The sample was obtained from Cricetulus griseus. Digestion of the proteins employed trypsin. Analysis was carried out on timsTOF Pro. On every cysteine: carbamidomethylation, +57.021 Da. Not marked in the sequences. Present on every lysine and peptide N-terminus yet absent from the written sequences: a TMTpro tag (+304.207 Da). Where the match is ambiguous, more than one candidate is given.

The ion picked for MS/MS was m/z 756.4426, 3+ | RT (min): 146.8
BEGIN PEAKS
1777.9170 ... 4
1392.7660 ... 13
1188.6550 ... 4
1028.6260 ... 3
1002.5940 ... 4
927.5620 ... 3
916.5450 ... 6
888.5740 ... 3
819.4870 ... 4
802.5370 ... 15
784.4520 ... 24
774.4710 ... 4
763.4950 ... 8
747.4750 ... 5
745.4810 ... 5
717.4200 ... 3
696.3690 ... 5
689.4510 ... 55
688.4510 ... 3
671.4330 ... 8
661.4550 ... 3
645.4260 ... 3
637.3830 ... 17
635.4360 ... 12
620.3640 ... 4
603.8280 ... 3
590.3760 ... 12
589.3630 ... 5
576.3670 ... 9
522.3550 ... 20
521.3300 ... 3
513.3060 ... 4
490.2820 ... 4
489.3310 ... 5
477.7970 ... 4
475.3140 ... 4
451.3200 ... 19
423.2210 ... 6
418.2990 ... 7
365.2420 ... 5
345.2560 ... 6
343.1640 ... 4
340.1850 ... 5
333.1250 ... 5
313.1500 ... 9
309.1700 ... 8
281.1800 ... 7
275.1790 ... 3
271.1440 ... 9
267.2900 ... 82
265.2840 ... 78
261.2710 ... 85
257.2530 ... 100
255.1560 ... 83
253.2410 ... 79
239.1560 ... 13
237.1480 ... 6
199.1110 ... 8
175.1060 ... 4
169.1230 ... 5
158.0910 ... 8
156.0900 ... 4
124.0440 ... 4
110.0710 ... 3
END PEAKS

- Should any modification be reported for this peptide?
  No reportable modification.

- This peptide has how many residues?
  Length: 16 residues.

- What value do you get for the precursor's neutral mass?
  First m/z − 1.00728, then × 3: 2266.306 Da.

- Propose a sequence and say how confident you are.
  LGTLISDDSNAIQLAK
Probability: 0.99

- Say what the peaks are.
  689.45  b4
522.36  y2
451.32  y1
802.54  b5
635.44  y3
576.37  b3
763.50  y4
671.43  b4-H2O
418.30  b1
475.31  b2
1188.66  b9-H2O
661.46  a4

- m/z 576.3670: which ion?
  mz=576.3670; ion=b3; description=the first 3 residues (LGT), charge 1+

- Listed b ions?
  b1, b2, b3, b4 and b5.